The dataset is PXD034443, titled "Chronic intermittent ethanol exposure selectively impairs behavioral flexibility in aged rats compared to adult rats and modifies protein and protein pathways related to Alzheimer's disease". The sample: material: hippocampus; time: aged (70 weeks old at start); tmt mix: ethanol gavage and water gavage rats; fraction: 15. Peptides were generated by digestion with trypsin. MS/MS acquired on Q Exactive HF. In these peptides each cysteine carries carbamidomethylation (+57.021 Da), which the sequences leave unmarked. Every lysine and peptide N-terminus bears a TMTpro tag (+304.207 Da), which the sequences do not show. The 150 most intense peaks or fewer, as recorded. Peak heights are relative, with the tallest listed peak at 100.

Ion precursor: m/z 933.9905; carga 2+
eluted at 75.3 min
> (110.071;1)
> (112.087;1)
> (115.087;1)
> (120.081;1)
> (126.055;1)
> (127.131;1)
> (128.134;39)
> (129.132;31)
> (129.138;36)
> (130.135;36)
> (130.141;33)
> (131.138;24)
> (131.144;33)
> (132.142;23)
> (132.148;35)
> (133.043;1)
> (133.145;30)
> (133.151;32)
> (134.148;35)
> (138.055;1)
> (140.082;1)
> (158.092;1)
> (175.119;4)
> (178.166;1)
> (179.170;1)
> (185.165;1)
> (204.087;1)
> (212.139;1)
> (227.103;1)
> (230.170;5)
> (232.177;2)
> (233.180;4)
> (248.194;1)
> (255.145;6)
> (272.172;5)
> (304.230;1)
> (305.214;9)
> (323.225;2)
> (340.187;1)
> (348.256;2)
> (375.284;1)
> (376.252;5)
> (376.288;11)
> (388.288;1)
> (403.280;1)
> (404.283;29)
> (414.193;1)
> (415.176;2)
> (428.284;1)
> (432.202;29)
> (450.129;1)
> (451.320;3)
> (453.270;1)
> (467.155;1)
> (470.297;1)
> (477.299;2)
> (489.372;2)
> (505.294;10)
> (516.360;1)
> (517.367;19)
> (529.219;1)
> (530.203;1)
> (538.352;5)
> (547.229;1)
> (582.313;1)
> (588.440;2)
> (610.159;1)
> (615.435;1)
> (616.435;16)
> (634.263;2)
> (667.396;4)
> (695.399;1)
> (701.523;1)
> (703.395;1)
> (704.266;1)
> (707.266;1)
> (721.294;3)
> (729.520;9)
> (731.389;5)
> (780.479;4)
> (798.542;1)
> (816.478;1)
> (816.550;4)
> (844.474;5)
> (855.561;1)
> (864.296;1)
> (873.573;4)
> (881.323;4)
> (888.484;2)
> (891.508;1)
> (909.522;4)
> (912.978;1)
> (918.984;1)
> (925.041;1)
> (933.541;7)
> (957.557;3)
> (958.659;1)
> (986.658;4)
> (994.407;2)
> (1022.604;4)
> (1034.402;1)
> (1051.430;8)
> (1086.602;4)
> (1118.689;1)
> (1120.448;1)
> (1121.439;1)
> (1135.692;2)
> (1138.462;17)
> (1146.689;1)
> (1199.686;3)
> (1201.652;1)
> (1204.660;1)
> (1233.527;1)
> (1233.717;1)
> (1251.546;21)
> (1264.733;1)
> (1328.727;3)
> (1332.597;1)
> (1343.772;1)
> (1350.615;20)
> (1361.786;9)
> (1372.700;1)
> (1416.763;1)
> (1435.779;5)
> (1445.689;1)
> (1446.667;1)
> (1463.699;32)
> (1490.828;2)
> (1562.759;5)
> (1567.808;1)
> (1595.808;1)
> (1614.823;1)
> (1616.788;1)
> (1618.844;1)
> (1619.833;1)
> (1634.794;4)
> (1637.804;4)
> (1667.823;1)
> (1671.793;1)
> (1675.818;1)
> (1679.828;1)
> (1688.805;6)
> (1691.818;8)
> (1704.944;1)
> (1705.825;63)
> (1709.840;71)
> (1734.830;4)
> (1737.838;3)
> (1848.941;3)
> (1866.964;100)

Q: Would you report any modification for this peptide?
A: No modifications to list.

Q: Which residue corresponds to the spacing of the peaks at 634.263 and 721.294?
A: Observed 87.031, residue mass 87.032, matched to serine (S).

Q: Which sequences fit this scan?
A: VIVLSGLCSSDCPR 0.99

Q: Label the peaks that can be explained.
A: {"112.087": "R-NH3 immonium", "127.131": "reporter", "128.134": "reporter", "129.132": "reporter", "129.138": "reporter", "130.135": "reporter", "130.141": "reporter", "131.138": "reporter", "131.144": "reporter", "132.142": "reporter", "132.148": "reporter", "133.043": "C(cam) immonium", "133.145": "reporter", "133.151": "reporter", "134.148": "reporter", "158.092": "y1-NH3", "175.119": "y1", "255.145": "y2-NH3", "272.172": "y2", "305.214": "cleaved tag", "376.288": "a1", "404.283": "b1", "414.193": "y3-H2O", "415.176": "y3-NH3", "432.202": "y3", "450.129": "int(CSSD)", "489.372": "a2", "517.367": "b2", "529.219": "y4-H2O", "530.203": "y4-NH3", "547.229": "y4", "588.440": "a3", "616.435": "b3", "634.263": "y5", "701.523": "a4", "704.266": "y6-NH3", "721.294": "y6", "729.520": "b4", "798.542": "b5-H2O", "816.550": "b5", "855.561": "b6-H2O", "864.296": "y7-NH3", "873.573": "b6", "881.323": "y7", "958.659": "a7", "986.658": "b7", "994.407": "y8", "1034.402": "y9-NH3", "1051.430": "y9", "1118.689": "a8", "1120.448": "y10-H2O", "1138.462": "y10", "1146.689": "b8", "1233.527": "y11-H2O", "1233.717": "b9", "1251.546": "y11", "1332.597": "y12-H2O", "1350.615": "y12", "1435.779": "b11", "1445.689": "y13-H2O", "1446.667": "y13-NH3", "1463.699": "y13", "1567.808": "a12", "1595.808": "b12", "1866.964": "parent"}

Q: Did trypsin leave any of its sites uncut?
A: No.

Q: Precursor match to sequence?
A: The expected m/z is 933.9905, making the error 0.0 ppm.